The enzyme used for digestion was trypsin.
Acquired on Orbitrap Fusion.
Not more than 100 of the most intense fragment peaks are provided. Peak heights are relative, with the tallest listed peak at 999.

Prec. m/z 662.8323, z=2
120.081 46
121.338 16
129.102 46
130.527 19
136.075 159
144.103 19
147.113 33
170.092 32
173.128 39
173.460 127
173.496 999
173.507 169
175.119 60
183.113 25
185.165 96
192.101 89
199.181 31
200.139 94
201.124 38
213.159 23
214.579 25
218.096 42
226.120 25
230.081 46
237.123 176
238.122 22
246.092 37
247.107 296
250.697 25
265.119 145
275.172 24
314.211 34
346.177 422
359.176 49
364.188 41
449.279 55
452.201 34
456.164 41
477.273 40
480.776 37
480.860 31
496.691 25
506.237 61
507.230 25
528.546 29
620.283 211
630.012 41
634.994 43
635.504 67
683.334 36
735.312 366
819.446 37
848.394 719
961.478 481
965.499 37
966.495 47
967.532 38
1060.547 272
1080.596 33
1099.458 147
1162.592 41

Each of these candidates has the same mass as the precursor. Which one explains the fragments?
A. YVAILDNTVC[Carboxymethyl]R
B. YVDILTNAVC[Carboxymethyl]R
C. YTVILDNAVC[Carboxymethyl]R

Candidate C: YTVILDNAVC[Carboxymethyl]R. The b and y ion matches total 1 for A, 3 for B and 10 for C.

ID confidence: almost certain, 99%
Assignments: y1 = 175.119, y4 = 506.237, y5 = 620.283, y6 = 735.312, y7 = 848.394, y8 = 961.478, y9 = 1060.547, b2 = 265.119, b3 = 364.188, b4 = 477.273, b2-H2O = 247.107, b3-H2O = 346.177, a2 = 237.123, a4 = 449.279, int(TV-CO) = 173.128, int(TV-H2O) = 183.113, int(VI-CO) = 185.165, int(TV) = 201.124, int(VI) = 213.159, immonium Y = 136.075